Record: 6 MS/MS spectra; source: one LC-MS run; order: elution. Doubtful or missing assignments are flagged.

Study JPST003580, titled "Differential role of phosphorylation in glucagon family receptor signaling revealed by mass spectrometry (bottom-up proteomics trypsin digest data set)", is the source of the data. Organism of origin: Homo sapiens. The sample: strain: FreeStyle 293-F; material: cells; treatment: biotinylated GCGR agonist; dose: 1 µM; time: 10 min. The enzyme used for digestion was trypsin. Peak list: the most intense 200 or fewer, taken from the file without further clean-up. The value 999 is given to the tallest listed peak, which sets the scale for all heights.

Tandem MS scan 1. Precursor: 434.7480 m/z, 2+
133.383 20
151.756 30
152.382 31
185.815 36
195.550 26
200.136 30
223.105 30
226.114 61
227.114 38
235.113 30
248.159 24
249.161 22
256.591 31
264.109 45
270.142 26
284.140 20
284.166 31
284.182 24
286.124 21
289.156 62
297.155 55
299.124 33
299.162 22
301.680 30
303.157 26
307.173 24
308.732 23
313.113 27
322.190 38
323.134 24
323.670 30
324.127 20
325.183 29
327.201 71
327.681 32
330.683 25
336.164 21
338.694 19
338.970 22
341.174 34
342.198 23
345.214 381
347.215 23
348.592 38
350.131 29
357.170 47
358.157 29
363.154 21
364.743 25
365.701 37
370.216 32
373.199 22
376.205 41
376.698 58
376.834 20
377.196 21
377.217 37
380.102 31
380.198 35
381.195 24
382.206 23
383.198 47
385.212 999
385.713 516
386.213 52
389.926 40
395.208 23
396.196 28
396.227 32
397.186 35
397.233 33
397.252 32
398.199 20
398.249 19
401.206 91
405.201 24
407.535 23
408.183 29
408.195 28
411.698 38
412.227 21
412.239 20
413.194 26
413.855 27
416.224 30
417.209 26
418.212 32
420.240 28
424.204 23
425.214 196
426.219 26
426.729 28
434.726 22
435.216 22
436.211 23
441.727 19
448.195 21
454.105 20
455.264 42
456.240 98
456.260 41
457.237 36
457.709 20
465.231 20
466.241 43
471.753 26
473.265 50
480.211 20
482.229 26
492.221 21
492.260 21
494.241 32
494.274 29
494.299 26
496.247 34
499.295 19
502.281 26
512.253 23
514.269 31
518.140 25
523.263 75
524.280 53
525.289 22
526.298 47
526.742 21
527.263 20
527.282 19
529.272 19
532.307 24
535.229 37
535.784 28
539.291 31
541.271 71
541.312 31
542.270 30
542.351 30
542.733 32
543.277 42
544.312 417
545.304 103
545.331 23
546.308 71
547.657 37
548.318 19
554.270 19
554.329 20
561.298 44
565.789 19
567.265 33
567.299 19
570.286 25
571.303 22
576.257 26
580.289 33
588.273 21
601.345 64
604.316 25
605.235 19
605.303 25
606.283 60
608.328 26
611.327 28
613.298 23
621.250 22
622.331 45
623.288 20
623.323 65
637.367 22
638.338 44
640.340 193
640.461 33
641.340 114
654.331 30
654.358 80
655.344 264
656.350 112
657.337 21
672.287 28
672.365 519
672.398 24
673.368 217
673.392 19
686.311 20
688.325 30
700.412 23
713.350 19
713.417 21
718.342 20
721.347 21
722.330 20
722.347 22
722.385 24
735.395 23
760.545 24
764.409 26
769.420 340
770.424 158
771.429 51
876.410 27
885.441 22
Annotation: y2 = 248.159; y3 = 345.214; y4 = 473.265; y5 = 544.312; y6 = 672.365; y7 = 769.420; y7 2+ = 385.212; b3 = 325.183; b4 = 396.227; b5 = 524.280; b7 = 722.385; y3-H2O = 327.201; y4-H2O = 455.264; y4-NH3 = 456.240; y5-H2O = 526.298; y5-NH3 = 527.282; y6-H2O = 654.358; y6-NH3 = 655.344; y6-H2O 2+ = 327.681; y7-H2O 2+ = 376.205; y7-NH3 2+ = 376.698; b3-H2O = 307.173; b6-NH3 = 604.316; int PQA = 297.155; int AQPT = 398.199; int PQAQ = 425.214; y7-NH3 2+ 13C = 377.196; y7 2+ 13C = 385.713; y7 2+ 13C2 = 386.213; int PQAQ 13C = 426.219; y6-NH3 13C = 656.350; y6 13C = 673.368; y7 13C = 770.424; y7 13C2 = 771.429
Sequence: VPQAQPTK
Confidence: high, 99%
Mods: none
Elemental formula: C38H65N11O12
Intensity explained: 50%
Bonds covered: 7 of 7
Taxon: Homo sapiens

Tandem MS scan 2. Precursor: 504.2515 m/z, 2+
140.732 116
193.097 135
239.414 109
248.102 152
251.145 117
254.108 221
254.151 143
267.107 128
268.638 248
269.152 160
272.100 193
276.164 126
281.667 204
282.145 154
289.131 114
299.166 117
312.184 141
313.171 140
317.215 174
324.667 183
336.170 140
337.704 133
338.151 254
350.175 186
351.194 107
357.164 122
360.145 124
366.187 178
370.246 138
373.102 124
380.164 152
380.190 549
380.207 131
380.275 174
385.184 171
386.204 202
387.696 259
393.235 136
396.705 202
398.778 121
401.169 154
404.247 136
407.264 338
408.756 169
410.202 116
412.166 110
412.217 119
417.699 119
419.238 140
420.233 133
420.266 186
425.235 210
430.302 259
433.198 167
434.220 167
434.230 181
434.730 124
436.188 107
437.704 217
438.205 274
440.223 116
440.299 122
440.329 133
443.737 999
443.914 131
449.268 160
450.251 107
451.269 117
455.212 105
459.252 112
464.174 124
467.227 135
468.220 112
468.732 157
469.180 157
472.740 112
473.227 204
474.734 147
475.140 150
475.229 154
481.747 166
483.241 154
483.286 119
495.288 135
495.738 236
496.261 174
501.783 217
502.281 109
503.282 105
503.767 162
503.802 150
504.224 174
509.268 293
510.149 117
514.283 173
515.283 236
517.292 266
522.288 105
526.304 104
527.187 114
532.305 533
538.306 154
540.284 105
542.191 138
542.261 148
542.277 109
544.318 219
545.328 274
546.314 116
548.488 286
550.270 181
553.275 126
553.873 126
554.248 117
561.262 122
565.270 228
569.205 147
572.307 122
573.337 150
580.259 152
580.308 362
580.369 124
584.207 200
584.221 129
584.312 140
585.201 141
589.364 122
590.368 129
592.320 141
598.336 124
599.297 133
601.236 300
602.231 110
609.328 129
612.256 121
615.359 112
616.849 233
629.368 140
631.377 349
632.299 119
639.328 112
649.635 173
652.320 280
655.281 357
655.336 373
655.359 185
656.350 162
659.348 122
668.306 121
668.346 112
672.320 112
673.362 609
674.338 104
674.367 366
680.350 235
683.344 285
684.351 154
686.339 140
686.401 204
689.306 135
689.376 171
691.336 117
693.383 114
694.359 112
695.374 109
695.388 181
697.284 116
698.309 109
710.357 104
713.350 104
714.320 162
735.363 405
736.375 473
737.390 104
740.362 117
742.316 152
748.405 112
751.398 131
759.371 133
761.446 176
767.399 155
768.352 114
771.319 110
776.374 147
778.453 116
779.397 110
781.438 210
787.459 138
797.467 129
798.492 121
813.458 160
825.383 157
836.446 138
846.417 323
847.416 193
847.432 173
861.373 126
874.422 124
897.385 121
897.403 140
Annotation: no ion series assigned
Sequence: no reliable match

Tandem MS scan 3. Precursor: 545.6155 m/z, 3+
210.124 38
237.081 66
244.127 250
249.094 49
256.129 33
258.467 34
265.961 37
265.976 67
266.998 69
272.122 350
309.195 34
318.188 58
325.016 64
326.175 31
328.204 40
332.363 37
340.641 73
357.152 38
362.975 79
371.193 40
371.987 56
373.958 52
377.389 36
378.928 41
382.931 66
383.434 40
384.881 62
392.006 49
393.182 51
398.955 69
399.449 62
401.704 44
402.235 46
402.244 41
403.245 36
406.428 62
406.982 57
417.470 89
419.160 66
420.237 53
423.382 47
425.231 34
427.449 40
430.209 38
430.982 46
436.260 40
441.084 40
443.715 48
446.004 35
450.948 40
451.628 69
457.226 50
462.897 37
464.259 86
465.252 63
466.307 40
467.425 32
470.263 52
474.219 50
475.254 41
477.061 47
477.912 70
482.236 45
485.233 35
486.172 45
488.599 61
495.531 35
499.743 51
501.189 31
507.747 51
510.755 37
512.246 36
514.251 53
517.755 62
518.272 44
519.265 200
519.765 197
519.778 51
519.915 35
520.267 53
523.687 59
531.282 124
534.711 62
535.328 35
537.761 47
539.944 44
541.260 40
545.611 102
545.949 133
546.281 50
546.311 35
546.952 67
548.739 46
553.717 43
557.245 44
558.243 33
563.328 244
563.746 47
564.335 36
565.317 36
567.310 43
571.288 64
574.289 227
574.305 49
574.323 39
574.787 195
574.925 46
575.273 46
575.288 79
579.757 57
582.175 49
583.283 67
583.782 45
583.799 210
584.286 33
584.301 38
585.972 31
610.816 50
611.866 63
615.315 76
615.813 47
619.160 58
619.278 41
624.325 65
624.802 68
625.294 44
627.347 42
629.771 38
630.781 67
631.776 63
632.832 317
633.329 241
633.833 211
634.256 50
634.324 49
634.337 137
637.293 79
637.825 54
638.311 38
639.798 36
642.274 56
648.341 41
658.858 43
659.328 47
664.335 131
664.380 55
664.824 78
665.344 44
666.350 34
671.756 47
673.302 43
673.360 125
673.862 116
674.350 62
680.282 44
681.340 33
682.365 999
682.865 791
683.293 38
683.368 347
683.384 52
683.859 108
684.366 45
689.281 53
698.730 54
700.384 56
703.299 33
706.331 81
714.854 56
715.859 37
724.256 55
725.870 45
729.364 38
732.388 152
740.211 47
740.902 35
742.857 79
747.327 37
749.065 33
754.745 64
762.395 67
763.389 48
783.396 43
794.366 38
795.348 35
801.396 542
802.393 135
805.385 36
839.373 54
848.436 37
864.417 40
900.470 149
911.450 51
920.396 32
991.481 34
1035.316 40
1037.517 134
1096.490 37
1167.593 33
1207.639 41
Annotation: y4 = 402.244; y6 = 664.335; y7 = 801.396; y8 = 900.470; y9 = 1037.517; y9 2+ = 519.265; y10 2+ = 583.283; y11 2+ = 632.832; y12 2+ = 682.365; b2 = 272.122; b3 = 371.193; b4 = 470.263; y7-H2O = 783.396; y9-NH3 2+ = 510.755; y10-H2O 2+ = 574.289; y11-NH3 2+ = 624.325; y12-H2O 2+ = 673.360; b11-NH3 2+ = 637.293; a2 = 244.127; p-NH3 3+ = 539.944; int VVQH = 464.259; y9 2+ 13C = 519.765; y9 2+ 13C2 = 520.267; y10-H2O 2+ 13C = 574.787; y10-H2O 2+ 13C2 = 575.288; y10 2+ 13C = 583.782; y10 2+ 13C2 = 584.286; y11 2+ 13C = 633.329; y11 2+ 13C2 = 633.833; y11 2+ 13C3 = 634.337; y6 13C = 665.344; y6 13C2 = 666.350; y12-H2O 2+ 13C = 673.862; y12 2+ 13C = 682.865; y12 2+ 13C2 = 683.368; y7 13C = 802.393
Sequence: [Carbamidomethyl]-DVVVQHVHFDGLGR
Confidence: medium, 65%

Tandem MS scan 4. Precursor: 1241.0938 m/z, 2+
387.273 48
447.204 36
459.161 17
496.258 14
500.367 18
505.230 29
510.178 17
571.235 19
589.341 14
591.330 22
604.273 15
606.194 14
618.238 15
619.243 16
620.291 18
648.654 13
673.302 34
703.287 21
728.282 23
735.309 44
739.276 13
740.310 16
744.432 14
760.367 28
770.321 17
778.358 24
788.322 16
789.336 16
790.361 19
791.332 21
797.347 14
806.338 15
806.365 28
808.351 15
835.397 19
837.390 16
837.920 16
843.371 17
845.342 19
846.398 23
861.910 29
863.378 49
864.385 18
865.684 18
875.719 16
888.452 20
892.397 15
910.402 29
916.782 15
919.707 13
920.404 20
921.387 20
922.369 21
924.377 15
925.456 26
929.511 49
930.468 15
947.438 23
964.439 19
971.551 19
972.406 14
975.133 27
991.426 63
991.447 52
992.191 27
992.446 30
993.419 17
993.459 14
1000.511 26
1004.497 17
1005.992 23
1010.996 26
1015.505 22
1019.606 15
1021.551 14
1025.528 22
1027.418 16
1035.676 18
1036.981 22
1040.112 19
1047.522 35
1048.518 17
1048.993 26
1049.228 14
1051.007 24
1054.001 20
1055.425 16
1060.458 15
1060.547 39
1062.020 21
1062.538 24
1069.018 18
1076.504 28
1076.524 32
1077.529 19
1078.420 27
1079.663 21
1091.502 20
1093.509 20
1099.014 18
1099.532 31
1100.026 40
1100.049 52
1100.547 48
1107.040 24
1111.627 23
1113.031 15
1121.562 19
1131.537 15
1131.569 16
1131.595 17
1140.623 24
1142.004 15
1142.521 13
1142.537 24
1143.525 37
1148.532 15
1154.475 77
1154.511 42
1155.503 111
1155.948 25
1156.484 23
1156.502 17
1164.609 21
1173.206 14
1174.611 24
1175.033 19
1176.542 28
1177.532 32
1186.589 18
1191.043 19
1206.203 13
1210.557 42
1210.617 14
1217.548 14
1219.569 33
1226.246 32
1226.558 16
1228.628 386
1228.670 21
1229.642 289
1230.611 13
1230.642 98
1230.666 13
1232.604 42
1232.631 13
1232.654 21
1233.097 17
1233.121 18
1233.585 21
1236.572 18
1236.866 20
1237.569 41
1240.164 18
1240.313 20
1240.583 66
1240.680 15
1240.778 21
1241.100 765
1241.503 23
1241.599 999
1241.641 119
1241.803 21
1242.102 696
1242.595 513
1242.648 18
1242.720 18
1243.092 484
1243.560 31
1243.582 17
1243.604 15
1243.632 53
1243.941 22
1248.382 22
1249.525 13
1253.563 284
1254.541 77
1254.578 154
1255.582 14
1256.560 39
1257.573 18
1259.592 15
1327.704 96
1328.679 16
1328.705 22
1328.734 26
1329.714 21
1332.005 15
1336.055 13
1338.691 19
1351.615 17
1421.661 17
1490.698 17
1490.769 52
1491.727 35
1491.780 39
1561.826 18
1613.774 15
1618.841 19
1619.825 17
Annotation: y3 = 387.273; y8 = 929.511; y9 = 1060.547; y10 = 1131.595; y11 = 1228.628; y12 = 1327.704; y13 = 1490.769; y14 = 1561.826; y15 = 1618.841; y19 2+ = 1004.497; y21 2+ = 1076.504; b7 = 735.309; b8 = 806.365; b9 = 863.378; b10 = 920.404; b11 = 991.426; b12 = 1154.511; b13 = 1253.563; b15 = 1421.661; y11-H2O = 1210.617; a8 = 778.358; a10 = 892.397; p-NH3 2+ = 1232.604; p 2+ = 1241.100; b9 13C = 864.385; y11 13C = 1229.642; y11 13C2 = 1230.642; p-NH3 2+ 13C = 1233.097; p 2+ 13C = 1241.599; p 2+ 13C2 = 1242.102; p 2+ 13C3 = 1242.595; y12 13C = 1328.705; y12 13C2 = 1329.714; y13 13C = 1491.780
Sequence: VVMGSC[Carbamidomethyl]TAGGAYVPAMADENIIVR
Confidence: fairly high, 90%
Mods: carbamidomethylation on C6
Elemental formula: C105H173N29O34S3
Intensity explained: 52%
Bonds covered: 13 of 23
Taxon: Homo sapiens
Termini: one end was not made by the enzyme

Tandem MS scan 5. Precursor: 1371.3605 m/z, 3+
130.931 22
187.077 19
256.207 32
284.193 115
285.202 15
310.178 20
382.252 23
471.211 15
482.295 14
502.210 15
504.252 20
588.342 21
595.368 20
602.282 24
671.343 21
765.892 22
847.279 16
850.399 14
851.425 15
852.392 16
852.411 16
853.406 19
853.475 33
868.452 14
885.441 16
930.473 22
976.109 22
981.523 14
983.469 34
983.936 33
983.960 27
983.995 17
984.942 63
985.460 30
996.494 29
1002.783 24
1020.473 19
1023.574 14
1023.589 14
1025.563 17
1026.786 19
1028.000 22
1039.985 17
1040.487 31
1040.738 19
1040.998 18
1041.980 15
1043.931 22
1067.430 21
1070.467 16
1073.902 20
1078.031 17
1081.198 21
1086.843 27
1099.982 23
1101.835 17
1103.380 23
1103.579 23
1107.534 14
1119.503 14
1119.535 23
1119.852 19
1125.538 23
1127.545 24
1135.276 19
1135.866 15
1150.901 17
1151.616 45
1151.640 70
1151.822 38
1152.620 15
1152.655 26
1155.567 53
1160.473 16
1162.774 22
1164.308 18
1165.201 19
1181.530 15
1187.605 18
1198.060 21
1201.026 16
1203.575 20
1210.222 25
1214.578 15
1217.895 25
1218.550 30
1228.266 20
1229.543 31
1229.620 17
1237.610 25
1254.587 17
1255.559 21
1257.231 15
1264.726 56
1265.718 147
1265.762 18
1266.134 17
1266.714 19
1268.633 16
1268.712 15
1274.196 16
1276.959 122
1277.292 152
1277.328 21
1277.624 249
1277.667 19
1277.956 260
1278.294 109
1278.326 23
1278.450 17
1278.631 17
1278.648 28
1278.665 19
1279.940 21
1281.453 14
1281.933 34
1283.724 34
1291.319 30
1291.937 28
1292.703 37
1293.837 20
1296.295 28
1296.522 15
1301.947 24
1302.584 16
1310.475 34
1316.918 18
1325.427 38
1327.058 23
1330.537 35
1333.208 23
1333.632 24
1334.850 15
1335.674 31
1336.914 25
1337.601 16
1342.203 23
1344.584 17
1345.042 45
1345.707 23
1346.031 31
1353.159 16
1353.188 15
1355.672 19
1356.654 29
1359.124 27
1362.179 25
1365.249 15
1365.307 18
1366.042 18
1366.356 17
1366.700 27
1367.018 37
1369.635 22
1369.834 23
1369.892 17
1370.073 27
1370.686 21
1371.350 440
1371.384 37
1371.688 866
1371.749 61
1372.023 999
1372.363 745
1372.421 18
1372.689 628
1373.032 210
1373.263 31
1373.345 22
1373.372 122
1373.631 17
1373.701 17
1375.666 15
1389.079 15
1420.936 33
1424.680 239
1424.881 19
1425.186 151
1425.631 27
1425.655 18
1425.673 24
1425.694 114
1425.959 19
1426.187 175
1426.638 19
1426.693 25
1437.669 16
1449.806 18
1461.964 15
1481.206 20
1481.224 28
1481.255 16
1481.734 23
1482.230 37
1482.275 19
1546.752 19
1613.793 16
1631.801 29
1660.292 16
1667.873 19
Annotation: y2 = 310.178; y6 = 852.411; y8 = 1125.538; y9 = 1254.587; y11 = 1424.680; y16 2+ = 983.469; y17 2+ = 1039.985; y20 2+ = 1198.060; y26 2+ = 1481.224; b2 = 284.193; b4 = 482.295; b7 = 853.475; b9 = 1023.574; b10 = 1151.640; b11 = 1264.726; a2 = 256.207; y17 2+ 13C = 1040.487; y26 2+ 13C = 1481.734; y26 2+ 13C2 = 1482.230
Sequence: [Carbamidomethyl]-IIPTLEEGLQLPSPTATSQLPLESDAVEC[Carbamidomethyl]LNYQHYK
Confidence: very low, 35%

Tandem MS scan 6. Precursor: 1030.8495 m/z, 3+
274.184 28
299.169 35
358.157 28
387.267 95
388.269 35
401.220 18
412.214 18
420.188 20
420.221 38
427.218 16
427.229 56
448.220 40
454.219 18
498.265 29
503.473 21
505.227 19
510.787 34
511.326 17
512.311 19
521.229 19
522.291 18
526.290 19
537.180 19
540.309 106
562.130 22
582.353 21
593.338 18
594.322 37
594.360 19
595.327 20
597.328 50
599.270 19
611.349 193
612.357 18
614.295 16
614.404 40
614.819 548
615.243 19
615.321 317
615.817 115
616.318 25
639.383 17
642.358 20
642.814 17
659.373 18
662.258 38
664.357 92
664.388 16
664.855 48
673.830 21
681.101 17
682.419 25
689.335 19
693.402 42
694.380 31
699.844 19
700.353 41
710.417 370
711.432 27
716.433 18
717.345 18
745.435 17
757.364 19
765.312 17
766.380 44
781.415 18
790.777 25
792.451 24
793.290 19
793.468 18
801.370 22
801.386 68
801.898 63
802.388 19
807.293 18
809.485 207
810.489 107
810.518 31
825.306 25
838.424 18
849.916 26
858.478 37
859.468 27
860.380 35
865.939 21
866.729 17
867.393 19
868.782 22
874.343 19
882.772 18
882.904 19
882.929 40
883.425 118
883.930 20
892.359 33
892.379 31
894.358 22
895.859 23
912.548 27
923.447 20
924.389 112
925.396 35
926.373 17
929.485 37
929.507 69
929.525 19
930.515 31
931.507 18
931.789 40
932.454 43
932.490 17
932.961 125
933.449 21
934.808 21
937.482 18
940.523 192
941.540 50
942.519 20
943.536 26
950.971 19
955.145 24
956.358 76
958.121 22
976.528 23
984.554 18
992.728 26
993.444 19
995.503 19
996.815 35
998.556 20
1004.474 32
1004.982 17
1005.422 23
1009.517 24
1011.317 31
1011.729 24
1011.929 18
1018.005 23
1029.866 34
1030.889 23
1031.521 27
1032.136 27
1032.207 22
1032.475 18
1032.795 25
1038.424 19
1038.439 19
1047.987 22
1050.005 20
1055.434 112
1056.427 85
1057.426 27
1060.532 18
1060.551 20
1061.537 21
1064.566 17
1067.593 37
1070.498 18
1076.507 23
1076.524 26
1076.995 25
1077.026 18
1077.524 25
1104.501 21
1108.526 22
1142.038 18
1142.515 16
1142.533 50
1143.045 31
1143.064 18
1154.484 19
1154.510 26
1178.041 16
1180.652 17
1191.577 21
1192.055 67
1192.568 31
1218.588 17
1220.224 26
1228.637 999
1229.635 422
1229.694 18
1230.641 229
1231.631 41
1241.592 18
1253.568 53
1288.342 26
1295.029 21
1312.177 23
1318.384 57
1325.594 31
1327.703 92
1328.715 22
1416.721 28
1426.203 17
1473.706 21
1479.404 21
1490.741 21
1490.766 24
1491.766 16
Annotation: no ion series assigned
Sequence: no confident match